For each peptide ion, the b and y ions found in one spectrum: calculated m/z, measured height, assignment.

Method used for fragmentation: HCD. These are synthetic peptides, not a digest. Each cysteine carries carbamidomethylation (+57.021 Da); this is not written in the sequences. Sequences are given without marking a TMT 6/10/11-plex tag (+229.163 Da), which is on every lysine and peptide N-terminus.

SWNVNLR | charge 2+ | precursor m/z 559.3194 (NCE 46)
175.119;100 "y1"
617.324;62 "b3"
317.202;46 "b1"
503.282;22 "b2"
288.203;16 "y2"
716.393;11 "b4"
830.436;8 "b5"
402.246;6 "y3"
501.314;6 "y4"
615.357;5 "y5"
801.437;5 "y6"

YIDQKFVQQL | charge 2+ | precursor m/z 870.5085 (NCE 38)
621.345;100 "b3"
627.368;78 "b6²⁺"
740.932;69 "b8²⁺"
676.903;63 "b7²⁺"
393.234;60 "b1"
553.834;43 "b5²⁺"
804.961;27 "b9²⁺"
506.318;23 "b2"
1119.672;18 "y7"
1253.729;12 "b6"
1234.699;11 "y8"
991.614;9 "y6"
1106.661;9 "b5"
260.160;6 "y2"
1352.798;6 "b7"
1347.783;5 "y9"
388.219;2 "y3"
1480.856;2 "b8"

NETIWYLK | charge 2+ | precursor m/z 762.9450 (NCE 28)
838.502;100 "y4"
687.387;93 "b4"
376.276;72 "y1"
652.423;56 "y3"
473.256;52 "b2"
873.467;49 "b5"
489.360;44 "y2"
574.303;42 "b3"
1052.634;40 "y6"
1149.614;40 "b7"
1036.530;39 "b6"
951.586;29 "y5"
344.213;25 "b1"
1181.677;14 "y7"

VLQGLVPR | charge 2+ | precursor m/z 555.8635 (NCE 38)
442.323;100 "b2"
329.239;77 "b1"
740.487;77 "b5"
627.403;62 "b4"
272.172;54 "y2"
782.488;54 "y7"
839.555;54 "b6"
175.119;38 "y1"
541.346;23 "y5"
570.381;23 "b3"
669.404;23 "y6"
371.240;8 "y3"

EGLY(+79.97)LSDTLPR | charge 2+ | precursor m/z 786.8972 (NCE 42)
486.303;100 "y4"
272.172;61 "y2"
359.213;36 "b1"
529.318;35 "b3"
175.119;34 "y1"
416.234;25 "b2"
772.348;25 "b4"
385.256;16 "y3"
1087.491;16 "b7"
885.432;10 "b5"
801.446;6 "y7"
1214.582;6 "y10"
601.330;5 "y5"
688.362;5 "y6"
1044.476;3 "y8"
972.464;2 "b6"
1188.539;2 "b8"
1157.560;1 "y9"
1301.623;1 "b9"

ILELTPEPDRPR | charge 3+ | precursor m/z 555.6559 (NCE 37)
585.381;100 "b3"
320.680;62 "y5²⁺"
698.465;54 "b4"
214.640;47 "y3²⁺"
433.728;38 "y7²⁺"
640.353;33 "y5"
799.513;30 "b5"
866.448;26 "y7"
456.338;23 "b2"
343.254;21 "b1"
428.273;20 "y3"
272.172;18 "y2"
484.251;14 "y8²⁺"
175.119;13 "y1"
661.857;10 "y11²⁺"
540.793;8 "y9²⁺"
1025.608;5 "b7"
745.924;4 "b11²⁺"
769.395;4 "y6"
605.315;3 "y10²⁺"
967.496;3 "y8"
1237.688;3 "b9"
543.300;2 "y4"
697.398;2 "b10²⁺"
385.201;1 "y6²⁺"